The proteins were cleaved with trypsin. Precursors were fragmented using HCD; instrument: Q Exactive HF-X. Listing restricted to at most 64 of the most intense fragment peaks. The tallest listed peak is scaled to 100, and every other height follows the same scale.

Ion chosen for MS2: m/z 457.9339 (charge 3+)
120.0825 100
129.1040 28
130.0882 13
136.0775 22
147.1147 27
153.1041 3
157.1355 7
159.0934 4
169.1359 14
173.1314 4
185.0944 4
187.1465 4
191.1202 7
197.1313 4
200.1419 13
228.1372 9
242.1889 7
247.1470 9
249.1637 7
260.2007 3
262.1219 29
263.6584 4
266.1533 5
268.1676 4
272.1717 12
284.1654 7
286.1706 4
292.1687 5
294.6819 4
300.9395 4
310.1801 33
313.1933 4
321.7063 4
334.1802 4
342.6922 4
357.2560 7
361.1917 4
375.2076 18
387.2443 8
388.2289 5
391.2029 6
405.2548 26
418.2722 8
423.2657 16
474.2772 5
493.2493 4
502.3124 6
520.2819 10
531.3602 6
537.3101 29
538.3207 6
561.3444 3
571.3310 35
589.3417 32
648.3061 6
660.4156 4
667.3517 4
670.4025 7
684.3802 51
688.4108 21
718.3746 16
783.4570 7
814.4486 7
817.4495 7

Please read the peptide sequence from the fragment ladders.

The precursor appears at m/z 457.9339 with charge 3+; its neutral mass is 1370.780 Da.

The y-ion series, read from the C-terminus, with a start of 19.018 (water plus a proton):
y1 147.1147: +128.0969 = K
y2 310.1801: +163.0654 = Y
y3 423.2657: +113.0856 = L/I
y4 537.3101: +114.0444 = N
y5 684.3802: +147.0701 = F
y6 783.4570: +99.0768 = V
The gap from the last y ion to the whole peptide (MH+) is 588.33, which corresponds to an unresolved gap

Stepping through the b ions from the N-terminus, beginning from a proton (1.007):
b2 242.1889: +241.1816 = tentatively K + L/I, order unknown
b3 405.2548: +163.0659 = Y
b4 502.3124: +97.0576 = P
b5 589.3417: +87.0293 = S
b6 688.4108: +99.0691 = V

Together the steps give [gap 241.1816]YPSVFNLYK, with each open stretch written as its mass. I and L are not distinguished.

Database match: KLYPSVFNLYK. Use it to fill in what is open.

KL weighs 241.179, for the gap of 241.1816.
Calculated mass 1370.760 Da; observed 1370.780 Da.

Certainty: 99%
Peaks accounted for:
mz,ion
147.1147,y1
310.1801,y2
423.2657,y3
537.3101,y4
684.3802,y5
342.6922,y5 2+
783.4570,y6
242.1889,b2
405.2548,b3
502.3124,b4
589.3417,b5
688.4108,b6
129.1040,y1-H2O
130.0882,y1-NH3
292.1687,y2-H2O
520.2819,y4-NH3
667.3517,y5-NH3
334.1802,y5-NH3 2+
387.2443,b3-H2O
388.2289,b3-NH3
571.3310,b5-H2O
286.1706,b5-H2O 2+
670.4025,b6-H2O
561.3444,a5
660.4156,a6
185.0944,PS internal
200.1419,NL-CO internal
228.1372,NL internal
247.1470,VF internal
262.1219,FN internal
266.1533,PSV-H2O internal
284.1654,PSV internal
361.1917,VFN internal
375.2076,FNL internal
391.2029,NLY internal
474.2772,VFNL internal
120.0825,imm. F
136.0775,imm. Y